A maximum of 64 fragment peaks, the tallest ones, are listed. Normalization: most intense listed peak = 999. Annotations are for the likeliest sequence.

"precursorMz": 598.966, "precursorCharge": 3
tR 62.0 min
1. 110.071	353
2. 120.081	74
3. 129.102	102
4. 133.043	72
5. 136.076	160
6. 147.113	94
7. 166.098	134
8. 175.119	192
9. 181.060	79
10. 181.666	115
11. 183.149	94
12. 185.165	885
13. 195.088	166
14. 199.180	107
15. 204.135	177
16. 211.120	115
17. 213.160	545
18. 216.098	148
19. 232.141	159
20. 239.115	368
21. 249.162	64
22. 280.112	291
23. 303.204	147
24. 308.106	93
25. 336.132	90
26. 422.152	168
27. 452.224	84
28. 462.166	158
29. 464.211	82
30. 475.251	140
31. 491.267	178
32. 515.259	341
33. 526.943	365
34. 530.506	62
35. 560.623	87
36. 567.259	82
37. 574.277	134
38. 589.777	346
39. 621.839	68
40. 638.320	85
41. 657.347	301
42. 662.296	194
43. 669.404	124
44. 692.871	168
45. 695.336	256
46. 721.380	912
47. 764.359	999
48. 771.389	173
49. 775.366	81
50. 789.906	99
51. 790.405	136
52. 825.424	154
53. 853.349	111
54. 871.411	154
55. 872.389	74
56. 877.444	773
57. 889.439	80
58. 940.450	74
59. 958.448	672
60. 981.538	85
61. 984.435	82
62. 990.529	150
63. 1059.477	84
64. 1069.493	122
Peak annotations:
y(1) +R	175.119
y(2) +G	232.141
y(6)	669.404
y(10)++	621.839
y(11)++ +A	657.347
y(12)++ +A	692.871
y(13)++ +G	721.380
y(14)++ +H	789.906
y(14)+++	526.943
y(15)+++ +T	560.623
b(3)-H2O	336.132
imm H	110.071
imm C(cam)	133.043
y(14)++ 13C	790.405
Best match: DTHGAAAC(+57.02)WRPVLQGR
Est. probability: 99%
Competing matches: none close
Mods: carbamidomethylation on C8
Molecular formula: C76H119N27O22S
Calculated monoisotopic mass: 1793.8744 Da
Intensity explained: 24%
Bonds covered: 9 of 15
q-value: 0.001
Species: Mycobacterium tuberculosis

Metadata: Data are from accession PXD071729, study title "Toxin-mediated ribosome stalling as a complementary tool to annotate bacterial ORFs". Taxon: Mycobacterium tuberculosis H37Rv. The enzyme used for digestion was trypsin. Which instrument? Orbitrap Eclipse.